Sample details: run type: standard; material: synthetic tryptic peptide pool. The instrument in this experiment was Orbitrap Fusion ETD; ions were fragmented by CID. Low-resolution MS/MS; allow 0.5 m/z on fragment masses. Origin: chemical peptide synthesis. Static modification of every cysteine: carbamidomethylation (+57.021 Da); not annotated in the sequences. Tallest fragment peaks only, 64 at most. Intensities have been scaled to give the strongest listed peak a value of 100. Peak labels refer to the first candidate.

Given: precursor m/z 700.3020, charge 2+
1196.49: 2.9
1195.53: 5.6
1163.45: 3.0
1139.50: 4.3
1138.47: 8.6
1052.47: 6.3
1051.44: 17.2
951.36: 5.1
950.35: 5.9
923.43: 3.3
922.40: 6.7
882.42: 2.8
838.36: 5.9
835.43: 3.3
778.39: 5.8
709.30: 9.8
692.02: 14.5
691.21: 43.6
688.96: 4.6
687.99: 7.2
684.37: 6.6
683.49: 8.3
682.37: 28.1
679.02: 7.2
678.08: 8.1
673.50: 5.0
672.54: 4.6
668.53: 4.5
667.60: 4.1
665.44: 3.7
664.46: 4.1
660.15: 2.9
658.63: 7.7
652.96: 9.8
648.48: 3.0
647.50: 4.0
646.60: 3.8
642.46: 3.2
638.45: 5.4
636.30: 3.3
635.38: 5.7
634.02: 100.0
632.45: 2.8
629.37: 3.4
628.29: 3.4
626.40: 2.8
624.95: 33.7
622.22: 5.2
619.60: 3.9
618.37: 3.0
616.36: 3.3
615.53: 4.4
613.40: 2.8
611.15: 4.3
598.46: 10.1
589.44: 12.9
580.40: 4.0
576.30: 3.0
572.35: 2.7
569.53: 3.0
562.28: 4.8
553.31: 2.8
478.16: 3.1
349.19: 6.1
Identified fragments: 349.19 [y4+]; 478.16 [y5+]; 622.22 [y7+]; 709.30 [y8+]; 838.36 [y9+]; 1163.45 [y12+]; 562.28 [b5+]; 778.39 [b7+]; 835.43 [b8+]; 922.40 [b9+]; 1051.44 [b10+]; 1138.47 [b11+]; 1195.53 [b12+]; 598.46 [b12++]; 634.02 [b13++]; 589.44 [b12-H2O++]; 624.95 [b13-H2O++]; 691.21 [p-H2O++]; 923.43 [b9+ isotope]; 1052.47 [b10+ isotope]; 1139.50 [b11+ isotope]; 1196.49 [b12+ isotope]
Potential peptides:
* HVPDLESGSESGAD: 0.99
Modifications: none
Molecular formula: C56H86N16O26
Intensity explained: 58%
Precursor neutral mass: 1398.589 Da
Order taken from the database: H1-V2, P3-L5